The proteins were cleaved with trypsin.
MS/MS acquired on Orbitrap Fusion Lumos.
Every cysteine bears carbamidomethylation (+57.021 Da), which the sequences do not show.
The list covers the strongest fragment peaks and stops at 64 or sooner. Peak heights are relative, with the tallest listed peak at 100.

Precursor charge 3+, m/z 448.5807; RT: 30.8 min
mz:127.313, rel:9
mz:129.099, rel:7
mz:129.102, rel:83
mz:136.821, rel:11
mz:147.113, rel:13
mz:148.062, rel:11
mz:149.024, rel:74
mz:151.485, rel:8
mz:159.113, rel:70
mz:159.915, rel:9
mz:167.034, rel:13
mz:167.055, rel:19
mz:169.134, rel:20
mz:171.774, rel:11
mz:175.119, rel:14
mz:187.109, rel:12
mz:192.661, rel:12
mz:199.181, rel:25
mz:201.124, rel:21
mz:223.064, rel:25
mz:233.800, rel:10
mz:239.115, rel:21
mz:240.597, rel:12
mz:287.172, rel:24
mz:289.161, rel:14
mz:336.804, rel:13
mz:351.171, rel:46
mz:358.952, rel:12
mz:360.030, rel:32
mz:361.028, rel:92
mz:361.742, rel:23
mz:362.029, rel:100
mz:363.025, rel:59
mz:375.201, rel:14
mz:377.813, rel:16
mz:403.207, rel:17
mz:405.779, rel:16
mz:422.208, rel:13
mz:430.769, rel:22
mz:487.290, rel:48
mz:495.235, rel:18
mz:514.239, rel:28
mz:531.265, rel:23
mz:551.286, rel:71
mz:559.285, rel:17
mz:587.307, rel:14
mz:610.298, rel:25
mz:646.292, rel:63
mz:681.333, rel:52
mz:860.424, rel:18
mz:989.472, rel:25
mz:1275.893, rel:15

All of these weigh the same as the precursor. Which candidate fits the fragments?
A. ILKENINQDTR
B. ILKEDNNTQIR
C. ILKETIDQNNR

Choice C (ILKETIDQNNR). Matched b and y ions: 5 for A, 5 for B and 9 for C.

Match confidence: 99%
Ion assignments:
- y_1 +R, 175.119
- y_2 +N, 289.161
- y_3 +N, 403.207
- y_4 +Q, 531.265
- y_5 +D, 646.292
- y_7 +TI, 860.424
- y_8 +E, 989.472
- y_8++, 495.235
- y_9++ +K, 559.285
- y_4-NH3, 514.239
- b_3-H2O++, 169.134
- a_2, 199.181